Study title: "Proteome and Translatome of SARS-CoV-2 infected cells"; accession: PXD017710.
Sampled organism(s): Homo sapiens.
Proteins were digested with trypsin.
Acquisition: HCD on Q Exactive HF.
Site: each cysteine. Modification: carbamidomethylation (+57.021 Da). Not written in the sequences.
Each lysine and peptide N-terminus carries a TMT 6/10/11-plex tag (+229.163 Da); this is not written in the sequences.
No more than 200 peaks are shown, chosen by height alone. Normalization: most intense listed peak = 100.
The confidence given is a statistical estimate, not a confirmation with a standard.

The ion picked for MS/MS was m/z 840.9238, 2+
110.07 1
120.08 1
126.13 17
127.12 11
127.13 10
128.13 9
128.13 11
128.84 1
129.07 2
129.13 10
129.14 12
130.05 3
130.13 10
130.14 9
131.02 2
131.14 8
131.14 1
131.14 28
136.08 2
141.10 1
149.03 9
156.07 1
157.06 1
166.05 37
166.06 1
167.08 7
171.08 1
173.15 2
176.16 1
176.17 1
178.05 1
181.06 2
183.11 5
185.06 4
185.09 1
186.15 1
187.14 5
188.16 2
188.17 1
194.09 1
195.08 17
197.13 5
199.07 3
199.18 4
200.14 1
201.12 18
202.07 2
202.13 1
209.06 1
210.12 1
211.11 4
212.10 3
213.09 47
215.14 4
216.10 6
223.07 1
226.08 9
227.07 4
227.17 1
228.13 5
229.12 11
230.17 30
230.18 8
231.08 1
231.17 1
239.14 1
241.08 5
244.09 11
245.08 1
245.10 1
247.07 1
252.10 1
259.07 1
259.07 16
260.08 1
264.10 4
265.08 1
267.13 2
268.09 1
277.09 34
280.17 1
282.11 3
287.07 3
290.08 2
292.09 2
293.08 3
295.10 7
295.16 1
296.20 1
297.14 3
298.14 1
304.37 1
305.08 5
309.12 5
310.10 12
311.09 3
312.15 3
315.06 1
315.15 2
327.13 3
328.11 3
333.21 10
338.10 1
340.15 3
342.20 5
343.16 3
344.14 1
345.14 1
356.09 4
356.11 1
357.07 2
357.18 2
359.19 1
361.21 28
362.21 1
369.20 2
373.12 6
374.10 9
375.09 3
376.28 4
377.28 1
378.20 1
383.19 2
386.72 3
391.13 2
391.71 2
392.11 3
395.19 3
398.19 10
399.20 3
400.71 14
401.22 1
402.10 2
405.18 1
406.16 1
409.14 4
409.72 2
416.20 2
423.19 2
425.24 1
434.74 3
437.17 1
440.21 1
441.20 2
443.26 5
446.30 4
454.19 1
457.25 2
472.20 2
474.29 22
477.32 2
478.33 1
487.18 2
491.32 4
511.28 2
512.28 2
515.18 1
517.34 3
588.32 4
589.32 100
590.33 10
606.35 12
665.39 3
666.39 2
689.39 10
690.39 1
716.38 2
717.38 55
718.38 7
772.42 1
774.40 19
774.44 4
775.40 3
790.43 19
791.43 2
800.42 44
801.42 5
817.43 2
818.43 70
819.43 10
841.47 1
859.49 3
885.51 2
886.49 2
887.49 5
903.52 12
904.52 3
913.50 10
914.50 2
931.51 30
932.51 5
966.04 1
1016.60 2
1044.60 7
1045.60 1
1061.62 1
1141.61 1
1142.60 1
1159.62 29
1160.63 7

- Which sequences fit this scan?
  #1 MLDQTLLDLNEM[+15.9949], near certain, 99%

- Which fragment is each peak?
  126.13 -> tag reporter, 127.12 -> tag reporter, 127.13 -> tag reporter, 128.13 -> tag reporter, 128.13 -> tag reporter, 129.13 -> tag reporter, 129.14 -> tag reporter, 130.13 -> tag reporter, 130.14 -> tag reporter, 131.14 -> tag reporter, 131.14 -> tag reporter, 131.14 -> tag reporter, 166.05 -> y1, 187.14 -> internal TL-CO, 197.13 -> internal TL-H2O, 199.18 -> internal LL-CO, 200.14 -> internal LN-CO, 201.12 -> internal LD-CO, 202.13 -> internal LD-CO 13C, 215.14 -> internal TL, 216.10 -> internal DQ-CO, 227.17 -> internal LL, 228.13 -> internal LN, 229.12 -> internal LD, 230.17 -> whole tag, 231.17 -> whole tag 13C, 244.09 -> internal DQ, 245.10 -> internal DQ 13C, 277.09 -> y2-H2O, 295.10 -> y2, 333.21 -> a1, 342.20 -> internal LLD, 343.16 -> internal DLN, 345.14 -> y3-CH4SO, 357.18 -> internal LDQ, 361.21 -> b1, 362.21 -> b1 13C, 391.13 -> y3-H2O, 392.11 -> y3-NH3, 409.14 -> y3, 446.30 -> a2, 472.20 -> internal DLNE, 474.29 -> b2, 589.32 -> b3, 590.33 -> b3 13C, 689.39 -> a4, 690.39 -> a4 13C, 717.38 -> b4, 718.38 -> b4 13C, 790.43 -> a5, 791.43 -> a5 13C, 800.42 -> b5-H2O, 801.42 -> b5-H2O 13C, 818.43 -> b5, 819.43 -> b5 13C, 903.52 -> a6, 904.52 -> a6 13C, 913.50 -> b6-H2O, 914.50 -> b6-H2O 13C, 931.51 -> b6, 932.51 -> b6 13C, 1016.60 -> a7, 1044.60 -> b7, 1045.60 -> b7 13C, 1141.61 -> b8-H2O, 1142.60 -> b8-NH3, 1159.62 -> b8, 1160.63 -> b8 13C

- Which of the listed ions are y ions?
  y1, y2 and y3.